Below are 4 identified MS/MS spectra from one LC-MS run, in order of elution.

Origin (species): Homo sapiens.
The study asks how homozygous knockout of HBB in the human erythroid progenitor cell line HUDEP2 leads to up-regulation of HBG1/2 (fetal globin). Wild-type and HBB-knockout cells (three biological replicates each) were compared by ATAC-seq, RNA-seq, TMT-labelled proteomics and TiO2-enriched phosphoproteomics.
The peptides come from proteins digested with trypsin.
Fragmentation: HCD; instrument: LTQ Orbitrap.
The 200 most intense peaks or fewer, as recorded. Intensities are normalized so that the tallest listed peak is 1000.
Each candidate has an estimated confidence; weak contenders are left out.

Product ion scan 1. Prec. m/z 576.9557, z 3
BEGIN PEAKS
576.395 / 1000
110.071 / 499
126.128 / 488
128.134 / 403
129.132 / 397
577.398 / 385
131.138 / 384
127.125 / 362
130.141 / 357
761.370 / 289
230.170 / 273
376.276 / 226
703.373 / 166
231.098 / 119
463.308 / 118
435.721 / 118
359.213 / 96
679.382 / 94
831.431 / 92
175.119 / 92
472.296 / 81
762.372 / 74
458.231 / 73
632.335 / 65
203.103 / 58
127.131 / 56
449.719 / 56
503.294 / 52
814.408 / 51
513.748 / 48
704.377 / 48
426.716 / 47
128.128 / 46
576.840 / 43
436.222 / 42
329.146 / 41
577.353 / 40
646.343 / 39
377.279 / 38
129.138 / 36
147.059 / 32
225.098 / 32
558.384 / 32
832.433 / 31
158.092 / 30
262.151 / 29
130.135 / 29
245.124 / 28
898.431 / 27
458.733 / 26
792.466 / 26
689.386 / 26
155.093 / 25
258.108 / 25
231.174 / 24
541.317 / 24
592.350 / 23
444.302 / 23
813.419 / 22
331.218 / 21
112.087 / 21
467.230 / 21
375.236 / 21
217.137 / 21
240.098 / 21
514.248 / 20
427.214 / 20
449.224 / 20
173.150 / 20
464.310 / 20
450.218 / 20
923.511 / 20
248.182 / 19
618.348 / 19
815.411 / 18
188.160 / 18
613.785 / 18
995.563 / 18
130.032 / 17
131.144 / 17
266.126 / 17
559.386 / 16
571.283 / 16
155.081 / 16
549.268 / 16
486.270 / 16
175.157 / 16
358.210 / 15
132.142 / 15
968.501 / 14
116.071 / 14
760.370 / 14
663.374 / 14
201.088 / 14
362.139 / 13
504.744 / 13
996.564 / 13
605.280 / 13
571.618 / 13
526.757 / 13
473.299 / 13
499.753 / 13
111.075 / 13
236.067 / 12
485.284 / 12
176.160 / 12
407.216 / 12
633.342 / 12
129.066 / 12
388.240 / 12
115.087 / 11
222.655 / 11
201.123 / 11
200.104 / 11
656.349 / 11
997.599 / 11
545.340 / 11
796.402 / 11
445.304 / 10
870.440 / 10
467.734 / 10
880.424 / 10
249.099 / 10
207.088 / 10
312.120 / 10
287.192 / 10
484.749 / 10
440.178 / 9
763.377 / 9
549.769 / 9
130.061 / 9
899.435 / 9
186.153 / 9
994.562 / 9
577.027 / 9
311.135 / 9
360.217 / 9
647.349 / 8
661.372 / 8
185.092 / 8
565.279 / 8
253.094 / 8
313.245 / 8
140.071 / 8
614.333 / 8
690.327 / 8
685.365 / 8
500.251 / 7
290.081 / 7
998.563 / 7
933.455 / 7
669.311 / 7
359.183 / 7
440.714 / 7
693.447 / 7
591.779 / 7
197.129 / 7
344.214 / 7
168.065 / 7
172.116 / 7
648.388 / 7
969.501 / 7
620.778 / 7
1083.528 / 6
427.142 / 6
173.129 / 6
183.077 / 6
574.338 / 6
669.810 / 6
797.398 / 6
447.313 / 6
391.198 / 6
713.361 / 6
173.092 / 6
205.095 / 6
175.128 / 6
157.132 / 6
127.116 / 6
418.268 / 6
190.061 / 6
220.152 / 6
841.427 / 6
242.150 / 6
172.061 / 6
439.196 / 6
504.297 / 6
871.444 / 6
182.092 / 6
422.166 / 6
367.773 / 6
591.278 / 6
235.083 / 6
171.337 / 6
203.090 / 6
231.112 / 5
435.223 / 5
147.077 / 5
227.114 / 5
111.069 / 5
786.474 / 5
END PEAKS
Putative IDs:
- [+229.1629]-EIC[+71.0371]DHQAEQLSR, probability 90%
Source protein: Cytospin-B (SPECC1, Q5M775)
Annotated peaks: 110.071 (Imm-H), 111.075 (Imm-H+i), 112.087 (Imm-R-NH3), 126.128 (tag reporter), 127.125 (tag reporter), 127.131 (tag reporter), 128.128 (tag reporter), 128.134 (tag reporter), 129.132 (tag reporter), 129.138 (tag reporter), 130.135 (tag reporter), 130.141 (tag reporter), 131.138 (tag reporter), 131.144 (tag reporter), 132.142 (tag reporter+i), 158.092 (y1-NH3), 173.092 (internal AE-CO), 173.129 (internal LS-CO), 175.119 (y1), 183.077 (internal AE-H2O), 200.104 (internal QA), 201.088 (internal AE), 201.123 (internal LS), 225.098 (internal DH-CO), 230.170 (tag ion), 231.174 (tag ion+i), 240.098 (internal EQ-H2O), 242.150 (internal QL), 245.124 (y2-NH3), 253.094 (internal DH), 258.108 (internal EQ), 262.151 (y2), 266.126 (internal HQ), 290.081 (internal C[+71.0371]D), 311.135 (internal QAE-H2O), 329.146 (internal QAE), 331.218 (a1), 358.210 (y3-NH3), 359.213 (b1), 360.217 (b1+i), 375.236 (y3), 407.216 (y7-H2O²⁺), 427.142 (internal C[+71.0371]DH), 440.714 (b5-H2O²⁺), 444.302 (a2), 445.304 (a2+i), 449.719 (b5²⁺), 450.218 (b5²⁺+i), 472.296 (b2), 473.299 (b2+i), 484.749 (y8²⁺), 485.284 (y4-H2O), 486.270 (y4-NH3), 503.294 (y4), 504.297 (y4+i), 504.744 (b6-H2O²⁺), 513.748 (b6²⁺), 514.248 (b6²⁺+i), 549.268 (b7²⁺), 549.769 (b7²⁺+i), 571.283 (precursor-NH3³⁺), 571.618 (precursor-NH3³⁺+i), 605.280 (b8-NH3²⁺), 613.785 (b8²⁺), 618.348 (a3), 620.778 (y10-NH3²⁺), 632.335 (y5), 633.342 (y5+i), 646.343 (b3), 647.349 (b3+i), 685.365 (y6-H2O), 703.373 (y6), 704.377 (y6+i), 761.370 (b4), 762.372 (b4+i), 763.377 (b4+2i), 813.419 (y7-H2O), 814.408 (y7-NH3), 815.411 (y7-NH3+i), 831.431 (y7), 832.433 (y7+i), 870.440 (a5), 871.444 (a5+i), 880.424 (b5-H2O), 898.431 (b5), 899.435 (b5+i), 1083.528 (y9)

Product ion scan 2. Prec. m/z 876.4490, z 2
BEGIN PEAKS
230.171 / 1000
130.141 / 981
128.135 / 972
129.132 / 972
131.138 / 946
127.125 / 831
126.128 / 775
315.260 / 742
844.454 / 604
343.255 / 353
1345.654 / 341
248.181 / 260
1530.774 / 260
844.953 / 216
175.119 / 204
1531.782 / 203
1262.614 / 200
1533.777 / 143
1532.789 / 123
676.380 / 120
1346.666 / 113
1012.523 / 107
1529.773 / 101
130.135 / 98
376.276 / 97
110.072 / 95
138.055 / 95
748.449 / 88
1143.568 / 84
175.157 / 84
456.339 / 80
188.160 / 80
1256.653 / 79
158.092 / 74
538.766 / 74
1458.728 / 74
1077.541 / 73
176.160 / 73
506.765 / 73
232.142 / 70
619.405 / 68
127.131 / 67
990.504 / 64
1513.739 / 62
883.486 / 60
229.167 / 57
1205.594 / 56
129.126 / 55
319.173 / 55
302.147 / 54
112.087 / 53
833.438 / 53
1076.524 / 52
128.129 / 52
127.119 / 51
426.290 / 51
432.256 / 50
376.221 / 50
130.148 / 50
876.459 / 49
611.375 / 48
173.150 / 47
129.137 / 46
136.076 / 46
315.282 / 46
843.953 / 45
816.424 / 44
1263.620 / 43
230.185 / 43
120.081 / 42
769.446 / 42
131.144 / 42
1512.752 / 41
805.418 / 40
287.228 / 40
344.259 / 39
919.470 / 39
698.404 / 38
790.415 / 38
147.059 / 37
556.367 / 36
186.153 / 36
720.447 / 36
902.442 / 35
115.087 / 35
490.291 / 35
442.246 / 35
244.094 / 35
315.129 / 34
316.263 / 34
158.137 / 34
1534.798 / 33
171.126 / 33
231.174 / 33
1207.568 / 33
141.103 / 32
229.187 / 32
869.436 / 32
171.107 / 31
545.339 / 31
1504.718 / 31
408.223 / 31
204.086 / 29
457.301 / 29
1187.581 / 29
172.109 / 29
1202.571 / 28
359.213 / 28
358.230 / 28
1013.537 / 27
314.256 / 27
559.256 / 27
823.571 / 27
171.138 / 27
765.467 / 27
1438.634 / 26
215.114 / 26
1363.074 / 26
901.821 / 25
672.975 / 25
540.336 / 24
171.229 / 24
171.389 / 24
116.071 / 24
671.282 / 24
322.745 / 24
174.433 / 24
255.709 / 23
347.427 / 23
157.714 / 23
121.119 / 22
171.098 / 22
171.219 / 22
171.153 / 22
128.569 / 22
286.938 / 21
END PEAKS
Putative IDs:
- (tmt)-IM(ox)GGASANEMLLSGR, probability 90%
Mods: a TMT 6/10/11-plex tag on the N-terminus and oxidation on M2
Precursor error: -4.2 ppm
Source protein: Chromodomain Y-like protein (CDYL, Q9Y232)
Residues whose order the peaks leave open: G4-A5
Annotated peaks: 112.087 (Imm-R-NH3), 126.128 (tag reporter), 127.119 (tag reporter), 127.125 (tag reporter), 127.131 (tag reporter), 128.129 (tag reporter), 128.135 (tag reporter), 129.126 (tag reporter), 129.132 (tag reporter), 129.137 (tag reporter), 130.135 (tag reporter), 130.141 (tag reporter), 130.148 (tag reporter), 131.138 (tag reporter), 131.144 (tag reporter), 158.092 (y1-NH3), 175.119 (y1), 215.114 (y2-NH3), 230.171 (tag ion), 231.174 (tag ion+i), 232.142 (y2), 302.147 (y3-NH3), 315.129 (internal ANE), 315.260 (a1), 316.263 (a1+i), 319.173 (y3), 343.255 (b1), 344.259 (b1+i), 426.290 (b2-CH4SO), 432.256 (y4), 490.291 (b2), 540.336 (b4-CH4SO), 545.339 (y5), 611.375 (b5-CH4SO), 676.380 (y6), 698.404 (b6-CH4SO), 769.446 (b7-CH4SO), 805.418 (y7), 833.438 (b7), 844.454 (precursor-CH4SO²⁺), 844.953 (precursor-CH4SO²⁺+i), 876.459 (precursor²⁺), 883.486 (b8-CH4SO), 902.442 (y8-NH3), 919.470 (y8), 990.504 (y9), 1012.523 (b9-CH4SO), 1076.524 (b9), 1077.541 (y10), 1143.568 (b10-CH4SO), 1187.581 (y12-H2O), 1205.594 (y12), 1207.568 (b10), 1256.653 (b11-CH4SO), 1262.614 (y13), 1263.620 (y13+i), 1345.654 (y14-CH4SO), 1346.666 (y14-CH4SO+i)

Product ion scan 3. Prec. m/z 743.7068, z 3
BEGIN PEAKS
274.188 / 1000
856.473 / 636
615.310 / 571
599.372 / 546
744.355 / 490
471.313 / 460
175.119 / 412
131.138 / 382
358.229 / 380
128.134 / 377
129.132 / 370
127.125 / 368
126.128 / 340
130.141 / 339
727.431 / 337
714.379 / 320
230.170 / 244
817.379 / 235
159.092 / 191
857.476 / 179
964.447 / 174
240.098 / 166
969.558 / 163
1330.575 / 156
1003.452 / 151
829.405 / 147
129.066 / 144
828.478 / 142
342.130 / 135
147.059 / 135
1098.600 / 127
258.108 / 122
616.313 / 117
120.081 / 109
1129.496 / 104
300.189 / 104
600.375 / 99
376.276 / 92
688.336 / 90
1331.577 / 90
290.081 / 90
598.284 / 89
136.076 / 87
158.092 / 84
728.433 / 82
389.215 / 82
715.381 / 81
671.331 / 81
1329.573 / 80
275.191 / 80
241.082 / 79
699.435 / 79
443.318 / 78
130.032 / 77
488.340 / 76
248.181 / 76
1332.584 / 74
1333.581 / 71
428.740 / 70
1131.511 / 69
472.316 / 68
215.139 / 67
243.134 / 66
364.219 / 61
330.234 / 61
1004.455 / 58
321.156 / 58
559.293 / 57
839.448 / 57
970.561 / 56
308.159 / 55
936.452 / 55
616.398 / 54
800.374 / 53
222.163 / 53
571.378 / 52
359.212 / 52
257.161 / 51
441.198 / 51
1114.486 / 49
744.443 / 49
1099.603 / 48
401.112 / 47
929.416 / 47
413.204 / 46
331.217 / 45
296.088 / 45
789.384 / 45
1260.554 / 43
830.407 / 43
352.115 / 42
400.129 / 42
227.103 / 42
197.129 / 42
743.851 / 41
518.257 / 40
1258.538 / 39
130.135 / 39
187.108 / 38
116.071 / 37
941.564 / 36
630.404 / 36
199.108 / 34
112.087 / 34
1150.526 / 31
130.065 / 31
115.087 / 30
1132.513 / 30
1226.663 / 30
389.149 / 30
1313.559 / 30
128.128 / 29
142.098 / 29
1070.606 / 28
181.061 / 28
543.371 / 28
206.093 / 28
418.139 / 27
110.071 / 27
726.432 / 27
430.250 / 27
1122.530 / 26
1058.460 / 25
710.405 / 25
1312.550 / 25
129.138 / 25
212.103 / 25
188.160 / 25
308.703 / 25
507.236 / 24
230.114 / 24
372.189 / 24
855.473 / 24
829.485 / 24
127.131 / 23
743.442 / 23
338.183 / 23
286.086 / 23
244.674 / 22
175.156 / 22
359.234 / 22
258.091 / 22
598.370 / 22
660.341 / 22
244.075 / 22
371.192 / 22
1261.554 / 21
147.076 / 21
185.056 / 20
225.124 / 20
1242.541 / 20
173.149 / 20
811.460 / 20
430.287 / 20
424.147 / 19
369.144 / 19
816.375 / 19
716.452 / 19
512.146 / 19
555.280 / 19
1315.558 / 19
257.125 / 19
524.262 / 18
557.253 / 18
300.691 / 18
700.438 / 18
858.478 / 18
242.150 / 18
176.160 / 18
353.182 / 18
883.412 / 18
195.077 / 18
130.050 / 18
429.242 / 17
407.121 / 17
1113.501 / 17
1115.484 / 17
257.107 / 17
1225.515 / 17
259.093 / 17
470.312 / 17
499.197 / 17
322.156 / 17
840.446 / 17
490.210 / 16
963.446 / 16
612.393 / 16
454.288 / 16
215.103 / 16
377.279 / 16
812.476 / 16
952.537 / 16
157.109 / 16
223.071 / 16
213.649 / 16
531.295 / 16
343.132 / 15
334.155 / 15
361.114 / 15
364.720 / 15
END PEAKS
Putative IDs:
- [+229.1629]-QIQQELEQC[+71.0371]DVPEDVR, probability 90%
Source protein: RNA-binding protein NOB1 (NOB1, Q9ULX3)
Annotated peaks: 112.087 (Imm-R-NH3), 126.128 (tag reporter), 127.125 (tag reporter), 127.131 (tag reporter), 128.128 (tag reporter), 128.134 (tag reporter), 129.132 (tag reporter), 129.138 (tag reporter), 130.135 (tag reporter), 130.141 (tag reporter), 131.138 (tag reporter), 157.109 (y1-H2O), 158.092 (y1-NH3), 175.119 (y1), 187.108 (internal DV-CO), 197.129 (internal VP), 199.108 (internal PE-CO), 215.103 (internal DV), 215.139 (internal EL-CO), 225.124 (internal EL-H2O), 227.103 (internal PE), 230.114 (internal QE-CO), 230.170 (tag ion), 240.098 (internal QE-H2O), 242.150 (internal IQ), 243.134 (internal EL), 257.125 (internal QQ), 257.161 (y2-NH3), 258.108 (internal QE), 274.188 (y2), 275.191 (y2+i), 290.081 (internal C[+71.0371]D), 308.159 (y5²⁺), 330.234 (a1), 342.130 (internal PED), 343.132 (internal PED+i), 353.182 (internal QEL-H2O), 358.229 (b1), 359.234 (b1+i), 371.192 (internal QEL), 372.189 (y3-NH3), 389.149 (internal C[+71.0371]DV), 389.215 (y3), 418.139 (internal QC[+71.0371]D), 441.198 (internal DVPE), 443.318 (a2), 454.288 (b2-NH3), 471.313 (b2), 472.316 (b2+i), 518.257 (y4), 557.253 (y9-H2O²⁺), 571.378 (a3), 598.284 (y5-NH3), 599.372 (b3), 600.375 (b3+i), 615.310 (y5), 616.313 (y5+i), 699.435 (a4), 700.438 (a4+i), 710.405 (b4-NH3), 714.379 (y6), 715.381 (y6+i), 727.431 (b4), 728.433 (b4+i), 828.478 (a5), 829.405 (y7), 829.485 (a5+i), 830.407 (y7+i), 839.448 (b5-NH3), 840.446 (b5-NH3+i), 856.473 (b5), 857.476 (b5+i), 858.478 (b5+2i), 936.452 (y15²⁺), 941.564 (a6), 952.537 (b6-NH3), 969.558 (b6), 970.561 (b6+i), 1003.452 (y8), 1004.455 (y8+i), 1070.606 (a7), 1098.600 (b7), 1099.603 (b7+i), 1113.501 (y9-H2O), 1114.486 (y9-NH3), 1115.484 (y9-NH3+i), 1131.511 (y9), 1132.513 (y9+i), 1226.663 (b8), 1242.541 (y10-H2O), 1260.554 (y10), 1261.554 (y10+i)
Probable second peptide in the scan: (tmt)-EAEEEFWYR (2+, m/z 744.36): 338.183 (y2), 430.250 (b2), 524.262 (y3), 559.293 (b3), 671.331 (y4), 688.336 (b4), 800.374 (y5), 817.379 (b5), 929.416 (y6), 964.447 (b6), 1058.460 (y7), 1129.496 (y8), 1150.526 (b7)

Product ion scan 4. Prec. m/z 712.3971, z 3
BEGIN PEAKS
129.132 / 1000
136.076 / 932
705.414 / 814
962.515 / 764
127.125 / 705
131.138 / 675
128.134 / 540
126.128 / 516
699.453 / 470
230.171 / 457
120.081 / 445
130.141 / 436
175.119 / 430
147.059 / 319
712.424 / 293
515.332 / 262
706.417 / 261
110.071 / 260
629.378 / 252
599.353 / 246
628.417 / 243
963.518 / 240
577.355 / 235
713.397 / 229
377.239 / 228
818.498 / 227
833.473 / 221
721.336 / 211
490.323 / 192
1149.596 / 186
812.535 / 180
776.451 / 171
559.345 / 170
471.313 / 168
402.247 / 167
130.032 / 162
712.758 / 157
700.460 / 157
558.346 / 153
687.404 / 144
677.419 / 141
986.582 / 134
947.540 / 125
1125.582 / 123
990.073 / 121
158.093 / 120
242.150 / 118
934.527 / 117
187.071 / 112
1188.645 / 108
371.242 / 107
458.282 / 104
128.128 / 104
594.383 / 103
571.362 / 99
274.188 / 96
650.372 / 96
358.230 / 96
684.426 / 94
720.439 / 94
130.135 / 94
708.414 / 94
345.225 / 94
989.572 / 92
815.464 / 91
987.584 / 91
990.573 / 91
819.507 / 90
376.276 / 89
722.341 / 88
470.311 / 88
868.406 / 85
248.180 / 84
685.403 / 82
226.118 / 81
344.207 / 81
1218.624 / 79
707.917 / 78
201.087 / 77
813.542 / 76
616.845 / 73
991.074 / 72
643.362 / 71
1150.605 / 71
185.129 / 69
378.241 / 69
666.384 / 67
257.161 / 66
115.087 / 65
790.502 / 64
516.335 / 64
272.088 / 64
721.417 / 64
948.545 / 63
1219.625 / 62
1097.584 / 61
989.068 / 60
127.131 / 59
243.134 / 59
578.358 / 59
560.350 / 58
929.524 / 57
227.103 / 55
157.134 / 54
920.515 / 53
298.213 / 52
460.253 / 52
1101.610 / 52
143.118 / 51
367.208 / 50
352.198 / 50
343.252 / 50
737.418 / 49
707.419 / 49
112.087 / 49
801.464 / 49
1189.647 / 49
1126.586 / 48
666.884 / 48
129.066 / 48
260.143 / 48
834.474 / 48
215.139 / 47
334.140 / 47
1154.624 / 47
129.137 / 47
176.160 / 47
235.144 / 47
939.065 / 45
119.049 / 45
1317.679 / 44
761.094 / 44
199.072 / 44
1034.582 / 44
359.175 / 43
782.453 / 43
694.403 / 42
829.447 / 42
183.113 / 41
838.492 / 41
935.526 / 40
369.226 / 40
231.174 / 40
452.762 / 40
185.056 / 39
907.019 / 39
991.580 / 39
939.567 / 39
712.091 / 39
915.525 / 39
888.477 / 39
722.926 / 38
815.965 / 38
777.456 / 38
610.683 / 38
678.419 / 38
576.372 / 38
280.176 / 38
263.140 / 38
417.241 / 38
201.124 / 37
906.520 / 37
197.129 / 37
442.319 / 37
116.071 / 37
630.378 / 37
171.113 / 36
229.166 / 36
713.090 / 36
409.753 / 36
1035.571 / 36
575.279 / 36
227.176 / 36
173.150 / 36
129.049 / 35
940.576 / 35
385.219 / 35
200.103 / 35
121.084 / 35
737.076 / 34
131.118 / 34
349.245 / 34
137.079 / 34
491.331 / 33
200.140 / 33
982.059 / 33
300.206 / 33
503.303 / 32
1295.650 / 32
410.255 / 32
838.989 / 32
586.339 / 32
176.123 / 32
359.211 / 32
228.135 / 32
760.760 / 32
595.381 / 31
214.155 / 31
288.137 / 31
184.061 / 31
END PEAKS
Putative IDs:
- [+229.1629]-FLSQIESDC[+71.0371]LALLQVR, probability 90%
Source protein: Hexokinase-2 (HK2, P52789)
Annotated peaks: 112.087 (Imm-R-NH3), 120.081 (Imm-F), 121.084 (Imm-F+i), 126.128 (tag reporter), 127.125 (tag reporter), 127.131 (tag reporter), 128.128 (tag reporter), 128.134 (tag reporter), 129.132 (tag reporter), 129.137 (tag reporter), 130.135 (tag reporter), 130.141 (tag reporter), 131.138 (tag reporter), 158.093 (y1-NH3), 175.119 (y1), 176.123 (y1+i), 230.171 (tag ion), 231.174 (tag ion+i), 257.161 (y2-NH3), 274.188 (y2), 298.213 (internal LAL), 349.245 (a1), 359.175 (internal C[+71.0371]LA), 377.239 (b1), 378.241 (b1+i), 385.219 (y3-NH3), 402.247 (y3), 490.323 (b2), 491.331 (b2+i), 515.332 (y4), 516.335 (y4+i), 559.345 (b3-H2O), 560.350 (b3-H2O+i), 577.355 (b3), 578.358 (b3+i), 628.417 (y5), 677.419 (a4), 678.419 (a4+i), 687.404 (b4-H2O), 699.453 (y6), 700.460 (y6+i), 705.414 (b4), 706.417 (b4+i), 707.419 (b4+2i), 790.502 (a5), 812.535 (y7), 813.542 (y7+i), 818.498 (b5), 819.507 (b5+i), 929.524 (b6-H2O), 947.540 (b6), 948.545 (b6+i), 986.582 (y8), 987.584 (y8+i), 1034.582 (b7), 1101.610 (y9), 1149.596 (b8), 1150.605 (b8+i), 1188.645 (y10), 1189.647 (y10+i), 1317.679 (y11)